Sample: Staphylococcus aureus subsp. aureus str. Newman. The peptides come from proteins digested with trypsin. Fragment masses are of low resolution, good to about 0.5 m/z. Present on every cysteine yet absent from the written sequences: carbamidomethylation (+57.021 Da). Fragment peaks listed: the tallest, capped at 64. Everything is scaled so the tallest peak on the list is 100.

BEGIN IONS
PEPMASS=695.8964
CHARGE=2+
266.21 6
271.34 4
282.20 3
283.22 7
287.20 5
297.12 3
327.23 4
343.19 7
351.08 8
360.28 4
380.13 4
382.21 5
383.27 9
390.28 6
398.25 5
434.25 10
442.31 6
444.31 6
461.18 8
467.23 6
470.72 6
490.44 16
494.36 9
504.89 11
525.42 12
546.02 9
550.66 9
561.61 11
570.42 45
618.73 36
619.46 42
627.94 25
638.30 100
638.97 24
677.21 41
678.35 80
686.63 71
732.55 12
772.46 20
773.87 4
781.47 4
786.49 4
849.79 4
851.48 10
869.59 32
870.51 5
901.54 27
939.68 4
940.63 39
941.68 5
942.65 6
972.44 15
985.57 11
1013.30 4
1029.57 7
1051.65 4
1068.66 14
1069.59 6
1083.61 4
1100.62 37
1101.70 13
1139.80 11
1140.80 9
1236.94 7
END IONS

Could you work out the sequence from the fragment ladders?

Neutral mass 1389.778 Da (precursor m/z 695.8964, 2+).

y ions read from the C-terminal end; the starting point is water plus a proton (19.018):
y? 490.44: +471.42 = an unassigned stretch
y? 619.46: +129.02 = E
y? 732.55: +113.09 = L/I
y? 869.59: +137.04 = H
y? 940.63: +71.04 = A
y? 1068.66: +128.03 = K/Q
y? 1139.80: +71.14 = A
Mass difference, last y ion to MH+: 250.99 = a gap (could be H + N, in either order)

With a proton (1.007) as the starting point, the b ladder from the N-terminus reads:
b? 772.46: +771.45 = an unassigned stretch
b? 901.54: +129.08 = E
b? 972.44: +70.90 = A
b? 1029.57: +57.13 = G
b? 1100.62: +71.05 = A
End of the b ladder to MH+ - H2O: 272.15 = an unassigned stretch

These singly charged ions give only part of the sequence: [250.99 Da]A(K/Q)AHLEAGA[272.15 Da]. Each L may be isoleucine.

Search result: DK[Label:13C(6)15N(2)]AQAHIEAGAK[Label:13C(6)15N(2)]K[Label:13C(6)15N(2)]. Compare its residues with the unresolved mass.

DK[Label:13C(6)15N(2)] weighs 251.136, for the gap of 250.99.
K[Label:13C(6)15N(2)]K[Label:13C(6)15N(2)] weighs 272.218, for the gap of 272.15.
The whole peptide comes to 1389.779 Da, against 1389.778 measured.

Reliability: confident
Explained peaks: 490.44 -> y5 | 619.46 -> y6 +E | 732.55 -> y7 +I | 869.59 -> y8 +H | 940.63 -> y9 +A | 1068.66 -> y10 +Q | 1139.80 -> y11 +A | 570.42 -> y11++ | 638.30 -> y12++ +K[Label:13C(6)15N(2)] | 772.46 -> b7 | 901.54 -> b8 +E | 972.44 -> b9 +A | 1029.57 -> b10 +G | 1100.62 -> b11 +A | 851.48 -> y8-H2O | 1051.65 -> y10-NH3 | 561.61 -> y11-H2O++ | 434.25 -> b4-NH3 | 1083.61 -> b11-NH3 | 494.36 -> a5 | 686.63 -> parent-H2O++ | 870.51 -> y8 13C | 941.68 -> y9 13C | 1069.59 -> y10 13C | 1101.70 -> b11 13C | 1140.80 -> y11 13C